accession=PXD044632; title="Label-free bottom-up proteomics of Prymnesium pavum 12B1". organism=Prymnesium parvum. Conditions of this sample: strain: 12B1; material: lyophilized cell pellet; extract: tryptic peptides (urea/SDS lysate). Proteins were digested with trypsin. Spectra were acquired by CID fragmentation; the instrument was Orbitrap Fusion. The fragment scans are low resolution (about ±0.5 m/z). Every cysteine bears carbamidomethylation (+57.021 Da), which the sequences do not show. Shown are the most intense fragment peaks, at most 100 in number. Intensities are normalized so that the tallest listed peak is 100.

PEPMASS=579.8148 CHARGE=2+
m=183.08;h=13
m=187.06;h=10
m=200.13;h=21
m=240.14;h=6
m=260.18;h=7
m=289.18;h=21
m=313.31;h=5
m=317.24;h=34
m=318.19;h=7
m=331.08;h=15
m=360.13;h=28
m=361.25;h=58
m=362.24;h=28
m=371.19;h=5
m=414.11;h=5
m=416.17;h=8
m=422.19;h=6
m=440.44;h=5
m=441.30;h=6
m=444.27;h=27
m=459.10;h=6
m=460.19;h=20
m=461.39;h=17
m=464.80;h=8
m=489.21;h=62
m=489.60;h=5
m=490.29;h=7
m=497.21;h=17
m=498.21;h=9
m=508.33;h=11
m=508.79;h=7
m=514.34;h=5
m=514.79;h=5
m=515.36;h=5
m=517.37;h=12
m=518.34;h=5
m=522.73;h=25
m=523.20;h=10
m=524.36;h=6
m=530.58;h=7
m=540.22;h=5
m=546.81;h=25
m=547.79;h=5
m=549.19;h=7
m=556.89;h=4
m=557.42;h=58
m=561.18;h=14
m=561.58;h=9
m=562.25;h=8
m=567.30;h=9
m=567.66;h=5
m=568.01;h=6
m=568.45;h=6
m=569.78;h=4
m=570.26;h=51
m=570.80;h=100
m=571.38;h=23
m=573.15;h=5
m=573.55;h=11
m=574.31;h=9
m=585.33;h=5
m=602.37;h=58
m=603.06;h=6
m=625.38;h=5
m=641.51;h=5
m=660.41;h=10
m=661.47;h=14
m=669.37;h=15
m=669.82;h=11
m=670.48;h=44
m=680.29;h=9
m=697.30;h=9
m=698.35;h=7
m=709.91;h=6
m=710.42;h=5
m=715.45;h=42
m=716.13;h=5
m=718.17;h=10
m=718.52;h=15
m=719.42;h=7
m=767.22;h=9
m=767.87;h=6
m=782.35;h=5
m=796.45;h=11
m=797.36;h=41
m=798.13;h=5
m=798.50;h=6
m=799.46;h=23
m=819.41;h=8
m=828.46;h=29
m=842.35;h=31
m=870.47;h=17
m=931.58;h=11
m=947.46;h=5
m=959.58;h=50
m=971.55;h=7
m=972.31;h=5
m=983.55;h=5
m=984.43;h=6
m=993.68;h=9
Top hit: AQMLLLEANR
ID confidence: 99%
Modifications: none
Elemental formula: C49H87N15O15S
Monoisotopic mass: 1157.6227 Da
Bonds covered: 7 of 9
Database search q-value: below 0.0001
Organism: Prymnesium parvum
Precursor neutral mass: 1157.615 Da
Residues the ladder does not order: A1-Q2, N9-R10
Ion assignments:
b2-NH3 183.08
b2 200.13
y2 289.18
b3 331.08
y3 360.13
a4 416.17
b4 444.27
y4 489.21
b5-NH3 540.22
b5 557.42
precursor-H2O++ 570.80
y5-NH3 585.33
y5 602.37
b6 670.48
y6 715.45
b7-NH3 782.35
b7 799.46
y7 828.46
b8 870.47
y8 959.58